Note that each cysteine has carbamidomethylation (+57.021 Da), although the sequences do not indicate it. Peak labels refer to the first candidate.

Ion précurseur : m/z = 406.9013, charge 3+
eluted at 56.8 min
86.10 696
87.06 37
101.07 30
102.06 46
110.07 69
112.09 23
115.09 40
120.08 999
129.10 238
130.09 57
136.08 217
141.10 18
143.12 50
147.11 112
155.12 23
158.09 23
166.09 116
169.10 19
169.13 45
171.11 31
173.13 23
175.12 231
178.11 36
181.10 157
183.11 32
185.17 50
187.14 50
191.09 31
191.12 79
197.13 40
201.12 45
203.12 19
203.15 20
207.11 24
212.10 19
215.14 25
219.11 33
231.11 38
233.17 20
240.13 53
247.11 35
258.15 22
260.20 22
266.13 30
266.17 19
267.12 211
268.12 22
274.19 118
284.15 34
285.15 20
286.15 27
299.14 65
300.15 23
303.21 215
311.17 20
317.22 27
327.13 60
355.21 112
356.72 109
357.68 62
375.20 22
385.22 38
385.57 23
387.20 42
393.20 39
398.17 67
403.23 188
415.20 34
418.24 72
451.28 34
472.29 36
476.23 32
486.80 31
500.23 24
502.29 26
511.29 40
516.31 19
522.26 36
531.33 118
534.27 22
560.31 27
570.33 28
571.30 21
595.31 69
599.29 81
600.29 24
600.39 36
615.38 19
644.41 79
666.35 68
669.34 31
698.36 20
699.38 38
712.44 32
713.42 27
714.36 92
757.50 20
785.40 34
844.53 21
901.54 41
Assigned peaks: y1 at 175.12 | y2 at 303.21 | y3 at 418.24 | y4 at 531.33 | y4(2+) at 266.17 | y5 at 644.41 | y6 at 757.50 | y7 at 844.53 | y8 at 901.54 | y8(2+) at 451.28 | y9(2+) at 486.80 | y10(2+) at 560.31 | b2 at 247.11 | y1-NH3 at 158.09 | b2-CH4SO at 183.11 | b4-CH4SO at 311.17 | b6-CH4SO at 511.29 | a2 at 219.11 | prec-CH4SO(3+) at 385.57 | L/I immonium at 86.10 | R-NH3 immonium at 112.09
Best hit: VM(+15.99)AGSLLLDKR [0.99]
PTMs: oxidation on M2
Calculated mass: 1217.6802 Da
Bond coverage: 10 of 10
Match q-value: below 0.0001
Observed mass: 1217.682 Da
Order not shown by the fragments: none

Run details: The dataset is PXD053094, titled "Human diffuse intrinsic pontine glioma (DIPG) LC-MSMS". The origin of the sample is Homo sapiens. Sample details: material: anti-Flag immunoprecipitate from whole-cell lysate; extract: Flag affinity pull-down, SDS-PAGE gel bands. Protein cleavage by trypsin. The peptide ions were fragmented by HCD; the mass spectrometer was Q Exactive HF.